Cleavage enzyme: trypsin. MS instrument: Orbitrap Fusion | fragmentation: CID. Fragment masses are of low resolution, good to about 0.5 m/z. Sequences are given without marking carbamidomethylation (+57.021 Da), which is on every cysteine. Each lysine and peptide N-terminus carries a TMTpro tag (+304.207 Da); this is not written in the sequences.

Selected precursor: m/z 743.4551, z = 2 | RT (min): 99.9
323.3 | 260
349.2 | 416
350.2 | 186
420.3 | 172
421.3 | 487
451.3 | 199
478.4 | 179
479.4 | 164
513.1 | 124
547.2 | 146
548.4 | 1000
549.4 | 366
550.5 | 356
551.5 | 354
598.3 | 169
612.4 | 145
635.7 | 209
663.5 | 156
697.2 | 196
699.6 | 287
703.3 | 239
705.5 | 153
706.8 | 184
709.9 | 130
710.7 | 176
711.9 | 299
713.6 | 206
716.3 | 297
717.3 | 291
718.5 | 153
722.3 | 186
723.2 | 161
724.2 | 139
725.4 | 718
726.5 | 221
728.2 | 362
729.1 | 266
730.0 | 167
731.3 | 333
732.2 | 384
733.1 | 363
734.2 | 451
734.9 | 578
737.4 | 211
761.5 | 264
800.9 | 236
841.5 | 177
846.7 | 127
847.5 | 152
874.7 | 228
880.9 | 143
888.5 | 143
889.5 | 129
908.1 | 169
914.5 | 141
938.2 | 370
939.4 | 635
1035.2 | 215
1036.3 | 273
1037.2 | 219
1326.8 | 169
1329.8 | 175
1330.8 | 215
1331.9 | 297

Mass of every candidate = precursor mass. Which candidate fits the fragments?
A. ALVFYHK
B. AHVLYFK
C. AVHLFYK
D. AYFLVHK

AHVLYFK, listed as B. The number of matched b and y ions is 2 for A, 9 for B, 6 for C and 3 for D.

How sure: 0.95
Peak assignments:
ion	m/z
y_1+	451.3
b_2+	513.1
y_2+	598.3
b_3+	612.4
b_4+	725.4
b_4+ M+1	726.5
prec-H2O++	734.9
y_3+	761.5
y_4+	874.7
b_5+	888.5